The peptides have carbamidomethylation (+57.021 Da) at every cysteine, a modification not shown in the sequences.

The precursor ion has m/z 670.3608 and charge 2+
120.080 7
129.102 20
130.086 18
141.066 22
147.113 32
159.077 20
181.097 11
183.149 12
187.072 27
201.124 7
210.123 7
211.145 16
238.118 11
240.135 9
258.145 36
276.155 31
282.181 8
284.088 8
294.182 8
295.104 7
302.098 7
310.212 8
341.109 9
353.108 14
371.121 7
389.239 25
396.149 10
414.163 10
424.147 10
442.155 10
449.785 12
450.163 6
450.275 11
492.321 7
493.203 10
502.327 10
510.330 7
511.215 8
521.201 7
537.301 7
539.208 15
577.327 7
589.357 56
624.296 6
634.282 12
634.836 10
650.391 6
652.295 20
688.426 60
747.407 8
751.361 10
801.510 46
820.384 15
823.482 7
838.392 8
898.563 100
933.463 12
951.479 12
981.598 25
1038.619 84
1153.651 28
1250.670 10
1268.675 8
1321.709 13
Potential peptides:
  ADDGT(-18.01)PLVSLLEK (confidence 0.90)
Modifications: dehydration on T5
Molecular formula: C59H98N14O21
Mass error: +2.9 ppm
Protein: Fructose-bisphosphate aldolase (LOC113493218, A0A7E5VF44)
Neutral mass: 1338.707 Da
Residues whose order the peaks leave open: none
Peak labels: 129.10 (y1-H2O+), 130.09 (y1-NH3+), 141.07 (internal GT(-18.01)), 147.11 (y1+), 159.08 (a2+), 181.10 (internal T(-18.01)P), 183.15 (internal PL-CO), 187.07 (b2+), 201.12 (internal SL), 211.15 (internal PL), 238.12 (internal GT(-18.01)P), 258.15 (y2-H2O+), 276.16 (y2+), 284.09 (b3-H2O+), 294.18 (internal T(-18.01)PL), 302.10 (b3+), 310.21 (internal PLV), 341.11 (b4-H2O+), 371.12 (internal DDGT(-18.01)), 389.24 (y3+), 414.16 (a5+), 424.15 (b5-H2O+), 442.16 (b5+), 449.79 (y8++), 502.33 (y4+), 510.33 (internal PLVSL), 511.22 (a6+), 521.20 (b6-H2O+), 539.21 (b6+), 577.33 (y11++), 589.36 (y5+), 624.30 (a7+), 634.28 (b7-H2O+), 634.84 (y12++), 652.30 (b7+), 688.43 (y6+), 751.36 (b8+), 801.51 (y7+), 820.38 (b9-H2O+), 838.39 (b9+), 898.56 (y8+), 933.46 (b10-H2O+), 951.48 (b10+), 981.60 (y9+), 1038.62 (y10+), 1153.65 (y11+), 1250.67 (y12-H2O+), 1268.68 (y12+)

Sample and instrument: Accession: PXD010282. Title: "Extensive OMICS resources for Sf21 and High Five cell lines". Organisms in this study: Spodoptera frugiperda and Trichoplusia ni. The sample: strain: High Five; material: cells; extract: tryptic peptides, high pH reversed-phase prefractionated; method: MaxQuant Andromeda peak list, HCD FTMS. Protease: trypsin. The software merged each recognised isotope cluster into one peak at charge 1.